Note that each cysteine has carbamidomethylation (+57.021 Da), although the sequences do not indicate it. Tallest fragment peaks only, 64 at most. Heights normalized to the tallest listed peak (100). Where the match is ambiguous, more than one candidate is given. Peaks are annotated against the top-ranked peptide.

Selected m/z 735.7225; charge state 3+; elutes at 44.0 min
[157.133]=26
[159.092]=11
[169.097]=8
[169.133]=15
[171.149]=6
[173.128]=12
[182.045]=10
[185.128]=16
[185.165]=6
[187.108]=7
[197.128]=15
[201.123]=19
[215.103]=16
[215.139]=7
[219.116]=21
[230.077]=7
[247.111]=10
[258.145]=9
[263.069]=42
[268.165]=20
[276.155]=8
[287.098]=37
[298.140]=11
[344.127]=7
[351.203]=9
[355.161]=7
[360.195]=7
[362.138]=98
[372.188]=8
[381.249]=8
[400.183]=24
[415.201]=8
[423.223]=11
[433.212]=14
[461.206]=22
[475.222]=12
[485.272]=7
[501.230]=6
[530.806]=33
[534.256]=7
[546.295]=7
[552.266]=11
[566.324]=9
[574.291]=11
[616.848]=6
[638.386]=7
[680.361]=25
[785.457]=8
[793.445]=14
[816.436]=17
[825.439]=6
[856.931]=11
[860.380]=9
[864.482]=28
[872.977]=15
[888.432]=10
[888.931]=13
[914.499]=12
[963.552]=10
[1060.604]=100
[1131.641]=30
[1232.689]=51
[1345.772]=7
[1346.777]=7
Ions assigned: 157.13 AI-CO internal, 169.10 AP internal, 169.13 PV-CO internal, 185.13 AI internal, 187.11 a2, 197.13 PV internal, 215.10 b2, 215.14 IT internal, 219.12 M(+15.99)V-CO internal, 230.08 ND internal, 247.11 M(+15.99)V internal, 258.15 y2-H2O, 263.07 DM(+15.99) internal, 268.17 APV internal, 276.16 y2, 287.10 GND internal, 298.14 b3-CH4SO, 344.13 b3-H2O, 360.20 M(+15.99)VL internal, 362.14 b3, 381.25 PVAI internal, 400.18 LGND internal, 423.22 y3, 433.21 a4, 461.21 b4, 475.22 DM(+15.99)VL internal, 530.81 y9++, 534.26 y4-H2O, 546.30 a5, 552.27 y4, 566.32 y10++, 574.29 b5, 616.85 y11++, 638.39 PVAIKE internal, 680.36 y5, 793.45 y6, 816.44 y15++, 860.38 b8, 864.48 y7, 872.98 y16++, 963.55 y8, 1060.60 y9, 1131.64 y10, 1232.69 y11, 1345.77 y12, 1346.78 y12 13C
Assignment: VDM(+15.99)VLGNDITAPVAIKEFEK (prob. 99%)
Modifications: oxidation on M3; Elemental formula: C98H161N23O32S; Monoisotopic mass: 2204.1399 Da; Share of listed intensity explained: 84%; Bond coverage: 15 of 19; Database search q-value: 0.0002; Source protein: 3-isopropylmalate dehydratase large subunit (leuC, L7VPK0); Protein's organism: Thermoclostridium stercorarium

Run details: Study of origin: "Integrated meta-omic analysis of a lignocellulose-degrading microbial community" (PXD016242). The sample: organism: SEM1b microbial consortium (Ruminiclostridium thermocellum, Coprothermobacter proteolyticus, Methanothermobacter thermautotrophicus and others); material: cells from culture; medium: spruce cellulose medium; time: 23 h. Protein digestion was performed with trypsin. Mass spectrometer: Q Exactive. Fragmentation method: HCD.